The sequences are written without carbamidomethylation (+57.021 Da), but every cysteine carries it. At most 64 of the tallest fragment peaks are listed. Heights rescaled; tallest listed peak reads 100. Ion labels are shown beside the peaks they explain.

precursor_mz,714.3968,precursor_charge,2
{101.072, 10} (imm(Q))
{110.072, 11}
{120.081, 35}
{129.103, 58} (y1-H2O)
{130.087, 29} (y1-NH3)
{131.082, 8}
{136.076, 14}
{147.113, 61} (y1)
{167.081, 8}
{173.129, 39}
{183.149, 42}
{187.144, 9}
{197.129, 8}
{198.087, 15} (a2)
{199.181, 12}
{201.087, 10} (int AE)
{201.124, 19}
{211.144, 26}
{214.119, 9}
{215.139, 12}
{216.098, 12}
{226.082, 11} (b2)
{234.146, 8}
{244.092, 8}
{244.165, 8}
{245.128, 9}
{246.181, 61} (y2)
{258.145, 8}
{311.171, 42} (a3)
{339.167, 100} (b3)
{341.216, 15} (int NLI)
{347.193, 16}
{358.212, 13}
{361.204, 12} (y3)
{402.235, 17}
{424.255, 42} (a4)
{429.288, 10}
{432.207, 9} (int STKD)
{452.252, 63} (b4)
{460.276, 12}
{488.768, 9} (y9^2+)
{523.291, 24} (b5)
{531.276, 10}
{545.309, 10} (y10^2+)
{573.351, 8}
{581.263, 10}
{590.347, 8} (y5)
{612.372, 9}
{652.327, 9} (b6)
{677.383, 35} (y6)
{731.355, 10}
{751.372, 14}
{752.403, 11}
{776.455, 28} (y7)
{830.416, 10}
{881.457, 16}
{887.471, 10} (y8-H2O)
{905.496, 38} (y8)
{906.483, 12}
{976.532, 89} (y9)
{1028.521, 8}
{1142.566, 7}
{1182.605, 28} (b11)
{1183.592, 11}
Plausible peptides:
1) (pyro)-QNLIAEVSTKDVK | 99%
PTMs: cyclisation to pyroglutamate on the N-terminus; Elemental formula: C62H106N16O22; Calculated mass: 1426.7668 Da; From protein: Carbamoyl-phosphate synthase [ammonia], mitochondrial (CPS1, P31327); Protein positions: 198-210; Taxon: Homo sapiens

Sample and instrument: Sample organism: Homo sapiens. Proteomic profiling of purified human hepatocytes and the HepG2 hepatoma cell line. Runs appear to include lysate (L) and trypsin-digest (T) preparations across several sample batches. Experimental condition: method: Q Exactive, LC-MS/MS. Proteins were subjected to digestion with trypsin. Note that fragmentation was by HCD.